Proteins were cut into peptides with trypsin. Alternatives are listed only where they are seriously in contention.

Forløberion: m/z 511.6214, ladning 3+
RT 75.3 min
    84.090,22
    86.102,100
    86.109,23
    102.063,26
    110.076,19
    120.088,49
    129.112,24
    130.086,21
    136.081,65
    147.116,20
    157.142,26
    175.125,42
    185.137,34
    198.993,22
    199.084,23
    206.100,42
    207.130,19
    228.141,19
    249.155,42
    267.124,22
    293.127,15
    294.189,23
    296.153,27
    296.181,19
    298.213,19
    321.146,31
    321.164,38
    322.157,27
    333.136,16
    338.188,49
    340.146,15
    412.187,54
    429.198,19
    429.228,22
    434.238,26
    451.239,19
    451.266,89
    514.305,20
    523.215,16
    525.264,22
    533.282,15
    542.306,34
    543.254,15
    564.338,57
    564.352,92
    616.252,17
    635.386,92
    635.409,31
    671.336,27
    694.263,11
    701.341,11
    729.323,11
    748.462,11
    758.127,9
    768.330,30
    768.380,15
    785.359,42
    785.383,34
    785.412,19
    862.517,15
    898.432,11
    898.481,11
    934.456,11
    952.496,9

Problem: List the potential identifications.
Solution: KGENLENIAILYR - high

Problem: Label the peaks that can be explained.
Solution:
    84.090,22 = ?
    86.102,100 = ?
    86.109,23 = ?
    102.063,26 = ?
    110.076,19 = ?
    120.088,49 = ?
    129.112,24 = imm R
    130.086,21 = ?
    136.081,65 = ?
    147.116,20 = ?
    157.142,26 = ?
    175.125,42 = y1
    185.137,34 = ?
    198.993,22 = ?
    199.084,23 = ?
    206.100,42 = b4-H2O++
    207.130,19 = ?
    228.141,19 = ?
    249.155,42 = ?
    267.124,22 = ?
    293.127,15 = ?
    294.189,23 = ?
    296.153,27 = ?
    296.181,19 = ?
    298.213,19 = IAI internal
    321.146,31 = ?
    321.164,38 = y2-NH3
    322.157,27 = ?
    333.136,16 = ?
    338.188,49 = y2
    340.146,15 = ?
    412.187,54 = b4-NH3
    429.198,19 = b4
    429.228,22 = ?
    434.238,26 = y3-NH3
    451.239,19 = ?
    451.266,89 = y3
    514.305,20 = a5
    523.215,16 = ?
    525.264,22 = b5-NH3
    533.282,15 = b10-NH3++
    542.306,34 = b5
    543.254,15 = ?
    564.338,57 = ?
    564.352,92 = y4
    616.252,17 = ?
    635.386,92 = y5
    635.409,31 = ?
    671.336,27 = b6
    694.263,11 = ?
    701.341,11 = ?
    729.323,11 = ?
    748.462,11 = y6
    758.127,9 = ?
    768.330,30 = b7-NH3
    768.380,15 = ?
    785.359,42 = ?
    785.383,34 = b7
    785.412,19 = ?
    862.517,15 = y7
    898.432,11 = ?
    898.481,11 = b8
    934.456,11 = ?
    952.496,9 = b9-NH3

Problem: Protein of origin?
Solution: DNA 3'-5' helicase (EGM89_04310, A0AB74KKQ7, Helicobacter pylori), residues 328 to 340 (not unique: other genes encoding it, 31).

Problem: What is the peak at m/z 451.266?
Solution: mz=451.266; ion=y3; description=the last 3 residues (LYR), charge 1+

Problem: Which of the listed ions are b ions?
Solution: b4, b5, b6, b7 and b8.

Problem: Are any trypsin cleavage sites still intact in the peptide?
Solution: Uncut after K1; total 1.